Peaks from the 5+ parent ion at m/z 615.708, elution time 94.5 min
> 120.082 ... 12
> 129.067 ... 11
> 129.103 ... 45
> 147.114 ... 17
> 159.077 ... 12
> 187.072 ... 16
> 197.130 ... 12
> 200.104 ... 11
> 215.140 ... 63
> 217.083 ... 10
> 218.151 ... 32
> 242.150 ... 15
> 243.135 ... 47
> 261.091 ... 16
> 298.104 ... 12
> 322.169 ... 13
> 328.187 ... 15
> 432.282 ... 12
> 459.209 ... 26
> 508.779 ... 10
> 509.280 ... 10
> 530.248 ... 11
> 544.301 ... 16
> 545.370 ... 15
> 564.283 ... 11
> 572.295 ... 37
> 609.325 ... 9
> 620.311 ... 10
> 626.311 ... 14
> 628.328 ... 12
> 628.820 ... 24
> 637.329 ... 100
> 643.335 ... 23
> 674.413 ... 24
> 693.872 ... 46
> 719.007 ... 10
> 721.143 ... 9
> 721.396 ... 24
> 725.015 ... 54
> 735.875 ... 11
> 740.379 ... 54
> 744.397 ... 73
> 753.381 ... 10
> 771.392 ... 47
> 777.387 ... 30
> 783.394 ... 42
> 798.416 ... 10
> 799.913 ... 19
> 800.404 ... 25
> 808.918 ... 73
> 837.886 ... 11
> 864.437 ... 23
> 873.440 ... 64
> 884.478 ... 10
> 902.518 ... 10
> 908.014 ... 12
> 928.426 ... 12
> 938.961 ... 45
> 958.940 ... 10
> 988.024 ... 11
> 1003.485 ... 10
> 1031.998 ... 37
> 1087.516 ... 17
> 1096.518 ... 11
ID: LETDIAQIQGEMEETIQEARNAEEKAK
Confidence: almost certain, 99%
Mods: none; Calculated monoisotopic mass: 3073.4874 Da; Share of listed intensity explained: 68%; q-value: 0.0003; Neutral mass: 3073.504 Da
Marked peaks:
  129.103 y1-H2O+
  147.114 y1+
  159.077 GE-CO internal
  187.072 GE internal
  200.104 AQ internal
  215.140 a2+
  217.083 TD internal
  218.151 y2+
  242.150 QI internal
  243.135 b2+
  261.091 EM internal
  459.209 b4+
  508.779 y9++
  509.280 y9++ iso1
  544.301 a5+
  572.295 b5+
  626.311 y16+++
  628.328 y11-H2O++
  628.820 y11-NH3++
  637.329 y11++
  643.335 b6+
  693.872 y12++
  744.397 y13++
  753.381 b7-H2O+
  771.392 b7+
  799.913 y14-H2O++
  800.404 y14-NH3++
  808.918 y14++
  864.437 y15-H2O++
  873.440 y15++
  884.478 b8+
  938.961 y16++
  1003.485 y17++
  1031.998 y18++
  1087.516 y19-NH3++
Probable co-eluting peptide: LEDEC(cam)AELKKDIDDLEITLAK, charge 4, m/z 616.07; its peaks: y4+ 432.282, y5+ 545.370, y6+ 674.413, y8+ 902.518

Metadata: The study's record names Anolis carolinensis and Pogona vitticeps. The sample: material: back skin. Enzyme: trypsin. Note that the data were acquired on Orbitrap Exploris 480 with HCD fragmentation.